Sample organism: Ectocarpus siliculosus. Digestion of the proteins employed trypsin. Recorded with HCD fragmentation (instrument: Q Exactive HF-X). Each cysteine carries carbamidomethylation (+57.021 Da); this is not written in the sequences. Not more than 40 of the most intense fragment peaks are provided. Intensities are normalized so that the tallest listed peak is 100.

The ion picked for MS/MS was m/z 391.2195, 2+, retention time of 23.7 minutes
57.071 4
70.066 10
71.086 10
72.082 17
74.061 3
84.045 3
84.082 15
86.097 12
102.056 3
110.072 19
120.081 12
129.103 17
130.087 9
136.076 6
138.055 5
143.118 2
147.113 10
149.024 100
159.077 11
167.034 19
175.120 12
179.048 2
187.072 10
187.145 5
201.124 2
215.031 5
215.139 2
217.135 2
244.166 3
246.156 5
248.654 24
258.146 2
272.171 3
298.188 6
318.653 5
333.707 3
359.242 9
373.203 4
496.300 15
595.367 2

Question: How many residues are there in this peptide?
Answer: 7 residues in total.

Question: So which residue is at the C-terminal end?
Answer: Residue: arginine (R).

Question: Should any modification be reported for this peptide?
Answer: Nope.

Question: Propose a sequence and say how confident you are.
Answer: DAVHLAR
Confidence: 99%

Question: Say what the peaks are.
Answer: [(72.08, "Imm-V"), (86.10, "Imm-L/I"), (110.07, "Imm-H"), (159.08, "a2"), (175.12, "y1"), (187.07, "b2"), (246.16, "y2"), (248.65, "y4²⁺"), (258.15, "a3"), (298.19, "y5²⁺"), (333.71, "y6²⁺"), (359.24, "y3"), (496.30, "y4"), (595.37, "y5")]

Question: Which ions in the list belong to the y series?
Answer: y1, y2, y3, y4, y5 and y6.

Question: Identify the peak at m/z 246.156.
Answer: The peak at m/z 246.156 is y2: the last 2 residues (AR), charge 1+.